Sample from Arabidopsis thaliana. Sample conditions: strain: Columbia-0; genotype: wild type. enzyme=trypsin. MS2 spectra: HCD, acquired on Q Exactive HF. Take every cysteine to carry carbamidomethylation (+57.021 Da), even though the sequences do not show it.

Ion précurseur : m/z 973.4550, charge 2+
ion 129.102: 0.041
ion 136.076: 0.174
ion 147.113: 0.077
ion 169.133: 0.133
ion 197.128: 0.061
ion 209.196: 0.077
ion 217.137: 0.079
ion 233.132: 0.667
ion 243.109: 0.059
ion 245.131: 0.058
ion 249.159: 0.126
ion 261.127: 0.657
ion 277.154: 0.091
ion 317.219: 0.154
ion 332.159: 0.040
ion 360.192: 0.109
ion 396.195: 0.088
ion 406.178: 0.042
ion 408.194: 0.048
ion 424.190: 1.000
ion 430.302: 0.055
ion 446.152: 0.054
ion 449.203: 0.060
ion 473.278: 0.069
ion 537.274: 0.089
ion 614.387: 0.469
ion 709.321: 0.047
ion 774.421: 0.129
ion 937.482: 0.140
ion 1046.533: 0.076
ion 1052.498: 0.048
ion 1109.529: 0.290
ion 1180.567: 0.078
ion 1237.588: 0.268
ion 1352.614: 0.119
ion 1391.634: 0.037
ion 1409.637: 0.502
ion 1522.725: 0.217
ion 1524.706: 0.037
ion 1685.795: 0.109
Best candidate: M[+15.9949]IYLGDGAGDYCPSLGLK
Reliability: 99%
Calculated monoisotopic mass: 1944.8961 Da
Precursor mass error: -0.4 ppm
Intensity explained: 90%
Backbone bonds with an ion: 14 of 17
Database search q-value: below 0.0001
Neutral mass: 1944.895 Da
Fragment annotation: 147.113 (y1), 317.219 (y3), 430.302 (y4), 614.387 (y6), 774.421 (y7), 937.482 (y8), 1052.498 (y9), 1109.529 (y10), 1180.567 (y11), 1237.588 (y12), 1352.614 (y13), 1409.637 (y14), 1522.725 (y15), 1685.795 (y16), 261.127 (b2), 424.190 (b3), 537.274 (b4), 709.321 (b6), 129.102 (y1-H2O), 1391.634 (y14-H2O), 197.128 (b2-CH4SO), 360.192 (b3-CH4SO), 406.178 (b3-H2O), 473.278 (b4-CH4SO), 233.132 (a2), 396.195 (a3), 249.159 (internal-IY-CO), 277.154 (internal-IY), 449.203 (internal-YLGD), 136.076 (imm. Y)